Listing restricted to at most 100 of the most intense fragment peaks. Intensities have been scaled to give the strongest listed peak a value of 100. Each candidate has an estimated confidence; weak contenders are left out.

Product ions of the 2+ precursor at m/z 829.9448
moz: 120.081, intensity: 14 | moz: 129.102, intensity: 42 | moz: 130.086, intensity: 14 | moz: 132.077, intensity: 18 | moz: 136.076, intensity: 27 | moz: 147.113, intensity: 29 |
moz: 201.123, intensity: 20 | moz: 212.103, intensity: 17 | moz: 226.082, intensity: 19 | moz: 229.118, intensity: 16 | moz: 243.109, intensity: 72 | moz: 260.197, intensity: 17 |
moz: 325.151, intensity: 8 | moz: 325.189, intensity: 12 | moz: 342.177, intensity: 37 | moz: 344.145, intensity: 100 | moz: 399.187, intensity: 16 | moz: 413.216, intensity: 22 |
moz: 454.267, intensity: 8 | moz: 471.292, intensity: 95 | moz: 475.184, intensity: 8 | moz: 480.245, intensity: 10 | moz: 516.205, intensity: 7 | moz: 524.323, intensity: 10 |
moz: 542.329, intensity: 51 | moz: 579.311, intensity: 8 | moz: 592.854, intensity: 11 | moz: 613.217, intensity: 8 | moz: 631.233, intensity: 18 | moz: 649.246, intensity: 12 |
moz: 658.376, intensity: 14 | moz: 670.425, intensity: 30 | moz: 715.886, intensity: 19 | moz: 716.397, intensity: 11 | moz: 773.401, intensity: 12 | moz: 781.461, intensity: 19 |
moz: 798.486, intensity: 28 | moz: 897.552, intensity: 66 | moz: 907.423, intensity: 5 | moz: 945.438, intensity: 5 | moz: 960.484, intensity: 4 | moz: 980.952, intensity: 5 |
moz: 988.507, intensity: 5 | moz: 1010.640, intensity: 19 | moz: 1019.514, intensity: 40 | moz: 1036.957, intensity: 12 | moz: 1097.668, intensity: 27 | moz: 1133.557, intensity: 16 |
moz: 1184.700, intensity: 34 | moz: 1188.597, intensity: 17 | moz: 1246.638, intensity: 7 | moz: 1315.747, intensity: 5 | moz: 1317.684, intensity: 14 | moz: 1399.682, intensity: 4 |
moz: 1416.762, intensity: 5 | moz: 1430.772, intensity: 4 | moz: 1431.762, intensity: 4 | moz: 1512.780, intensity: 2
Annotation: [(147.11, "y1 +K"), (260.20, "y2 +L"), (471.29, "y4 +PN"), (542.33, "y5 +A"), (670.43, "y6 +K"), (798.49, "y7 +Q"), (897.55, "y8 +V"), (1010.64, "y9 +I"), (1097.67, "y10 +S"), (1184.70, "y11 +S"), (592.85, "y11(2+)"), (1315.75, "y12 +M"), (658.38, "y12(2+)"), (1430.77, "y13 +D"), (715.89, "y13(2+)"), (773.40, "y14(2+) +D"), (229.12, "b2 +LD"), (344.15, "b3 +D"), (475.18, "b4 +M"), (649.25, "b6 +SS"), (1188.60, "b11"), (1399.68, "b13 +PN"), (1512.78, "b14 +L"), (129.10, "y1-H2O"), (130.09, "y1-NH3"), (454.27, "y4-NH3"), (781.46, "y7-NH3"), (631.23, "b6-H2O"), (201.12, "a2"), (212.10, "internal PN"), (325.19, "internal PNL")]
Match: LDDMSSIVQKAPNLK
Reliability: 99%
Elemental formula: C71H123N19O24S; Calculated monoisotopic mass: 1657.8709 Da; Precursor error: +2.5 ppm; Observed mass: 1657.875 Da

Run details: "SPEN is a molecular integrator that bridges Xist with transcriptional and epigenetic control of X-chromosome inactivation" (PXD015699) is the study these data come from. Biological source: Mus musculus. Nuclear extracts from 50 million cells, sonication and Benzonase digestion, overnight GFP-trap magnetic agarose immunoprecipitation, five washes. Experimental condition: material: nuclear extract; extract: GFP-trap immunoprecipitate. Peptides were produced with trypsin as the protease. Instrument: Q Exactive HF-X, HCD.